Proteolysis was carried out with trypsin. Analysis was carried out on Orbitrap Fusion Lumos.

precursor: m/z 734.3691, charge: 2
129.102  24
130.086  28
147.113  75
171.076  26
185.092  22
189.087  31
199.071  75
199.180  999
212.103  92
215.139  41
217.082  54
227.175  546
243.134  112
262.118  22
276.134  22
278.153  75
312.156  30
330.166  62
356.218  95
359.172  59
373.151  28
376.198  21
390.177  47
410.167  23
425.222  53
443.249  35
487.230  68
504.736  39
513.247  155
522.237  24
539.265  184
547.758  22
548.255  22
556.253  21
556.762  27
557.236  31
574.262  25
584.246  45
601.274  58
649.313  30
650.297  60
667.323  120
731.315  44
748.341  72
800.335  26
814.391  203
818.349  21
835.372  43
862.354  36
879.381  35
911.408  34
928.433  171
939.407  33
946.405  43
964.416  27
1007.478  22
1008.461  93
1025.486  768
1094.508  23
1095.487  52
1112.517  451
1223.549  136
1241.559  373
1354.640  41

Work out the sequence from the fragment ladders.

The precursor m/z of 734.3691 at charge 2+ translates to a neutral mass of 1466.724 Da.

y ladder, read from the C-terminal end, beginning with water plus a proton (19.018):
y1 147.113: +128.095 = K
y2 278.153: +131.040 = M
y3 425.222: +147.069 = F
y4 539.265: +114.043 = N
y5 667.323: +128.058 = Q
y6 814.391: +147.068 = F
y7 928.433: +114.042 = N
y8 1025.486: +97.053 = P
y9 1112.517: +87.031 = S
y10 1241.559: +129.042 = E
y11 1354.640: +113.081 = L/I
Delta (MH+ - last y): 113.09 = L/I

b series, read from the N-terminus, beginning at a proton (1.007):
b2 227.175: +226.168 = maybe L/I + L/I
b3 356.218: +129.043 = E
b4 443.249: +87.031 = S

Match: LLESPNFQNFMK, calculated mass 1466.723 Da. The masses do not tell L from I, so that choice is not read from the ladders.

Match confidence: 99%
Marked peaks: y(1)-18 at 129.102 | y(1)-17 at 130.086 | y(1) at 147.113 | int(SP) at 185.092 | int(ES-28) at 189.087 | int(ES-18) at 199.071 | a(2) at 199.180 | int(PN) at 212.103 | int(LE-28) at 215.139 | int(ES) at 217.082 | b(2) at 227.175 | int(LE) at 243.134 | int(NF) at 262.118 | int(FQ) at 276.134 | y(2) at 278.153 | int(LES-18) at 312.156 | int(LES) at 330.166 | b(3) at 356.218 | int(PNF) at 359.172 | int(NFQ) at 390.177 | y(3) at 425.222 | b(4) at 443.249 | int(PNFQ) at 487.230 | y(8)-17^2 at 504.736 | y(8)^2 at 513.247 | y(4)-17 at 522.237 | y(4) at 539.265 | y(9)-18^2 at 547.758 | y(9)-17^2 at 548.255 | y(9)^2 at 556.762 | int(PNFQN) at 601.274 | y(5)-17 at 650.297 | y(5) at 667.323 | int(PNFQNF) at 748.341 | y(6) at 814.391 | y(7)-17 at 911.408 | y(7) at 928.433 | y(8)-17 at 1008.461 | y(8) at 1025.486 | y(9)-18 at 1094.508 | y(9)-17 at 1095.487 | y(9) at 1112.517 | y(10)-18 at 1223.549 | y(10) at 1241.559 | y(11) at 1354.640